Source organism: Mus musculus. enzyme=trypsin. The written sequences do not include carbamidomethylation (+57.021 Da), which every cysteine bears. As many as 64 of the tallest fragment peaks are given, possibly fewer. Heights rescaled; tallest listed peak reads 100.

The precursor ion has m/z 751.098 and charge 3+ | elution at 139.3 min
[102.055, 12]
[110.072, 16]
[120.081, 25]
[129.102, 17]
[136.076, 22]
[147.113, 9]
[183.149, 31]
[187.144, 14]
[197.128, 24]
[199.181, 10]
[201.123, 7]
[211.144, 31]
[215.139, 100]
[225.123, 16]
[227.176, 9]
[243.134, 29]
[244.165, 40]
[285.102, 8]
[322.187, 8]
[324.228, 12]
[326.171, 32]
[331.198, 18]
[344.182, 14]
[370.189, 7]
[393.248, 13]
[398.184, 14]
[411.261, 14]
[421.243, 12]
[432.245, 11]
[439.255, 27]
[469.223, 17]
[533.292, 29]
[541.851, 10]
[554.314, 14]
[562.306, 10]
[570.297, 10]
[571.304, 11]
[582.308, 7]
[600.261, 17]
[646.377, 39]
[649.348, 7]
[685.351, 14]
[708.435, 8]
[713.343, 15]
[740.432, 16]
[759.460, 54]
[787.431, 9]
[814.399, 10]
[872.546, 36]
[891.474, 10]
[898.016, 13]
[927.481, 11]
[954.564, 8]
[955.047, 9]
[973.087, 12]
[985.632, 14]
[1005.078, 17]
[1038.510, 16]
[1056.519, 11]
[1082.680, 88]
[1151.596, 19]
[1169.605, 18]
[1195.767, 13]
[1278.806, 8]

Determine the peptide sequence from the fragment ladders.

The precursor at m/z 751.098, charge 3+, has a neutral mass of 2250.272 Da.

y series read C-terminus first; origin at water plus a proton (19.018):
y1 147.113: +128.095 = K
y2 244.165: +97.052 = P
y3 331.198: +87.033 = S
y4 432.245: +101.047 = T
y5 533.292: +101.047 = T
y6 646.377: +113.085 = L/I
y7 759.460: +113.083 = L/I
y8 872.546: +113.086 = L/I
y9 985.632: +113.086 = L/I
y10 1082.680: +97.048 = P
y11 1195.767: +113.087 = L/I
Final y -> MH+: 1055.51 = an unresolved gap

b ions read from the N-terminal end; the starting point is a proton (1.007):
b2 243.134: +242.127 = tentatively E + L/I, or K + N, order unknown
b3 344.182: +101.048 = T
b ion 1056.519: +712.337 = an unresolved gap
b ion 1169.605: +113.086 = L/I

So far the sequence reads {242.127}T{712.337}LPLLLLTTSPK, with masses in place of the unread parts. L is written for L/I.

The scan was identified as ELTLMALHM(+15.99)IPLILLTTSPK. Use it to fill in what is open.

- EL: calculated 242.127, observed 242.127
- LMALHM(+15.99): calculated 712.340, observed 712.337
Whole peptide: calculated 2250.273 Da, measured 2250.272.

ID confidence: very strong
Fragment matches: y1+ (147.11), y2+ (244.17), y3+ (331.20), y4+ (432.25), y5+ (533.29), y6+ (646.38), y7+ (759.46), y8+ (872.55), y9+ (985.63), y10+ (1082.68), y11+ (1195.77), y13++ (740.43), y16++ (898.02), y17++ (954.56), y18++ (1005.08), b2+ (243.13), b3+ (344.18), b9+ (1056.52), b10+ (1169.61), y1-H2O+ (129.10), y12-CH4SO+ (1278.81), y13-CH4SO++ (708.44), y18-CH4SO++ (973.09), b2-H2O+ (225.12), b3-H2O+ (326.17), b4-H2O+ (439.26), b5-H2O+ (570.30), b8-H2O+ (891.47), b9-H2O+ (1038.51), b10-H2O+ (1151.60), a1+ (102.06), a2+ (215.14), int(IP-CO) (183.15), int(LI-CO) (199.18), int(IP) (211.14), int(LI) (227.18), int(HM(+15.99)) (285.10), int(ALH) (322.19), int(IPL) (324.23), int(LHM(+15.99)) (398.18), int(ALHM(+15.99)) (469.22), imm. H (110.07)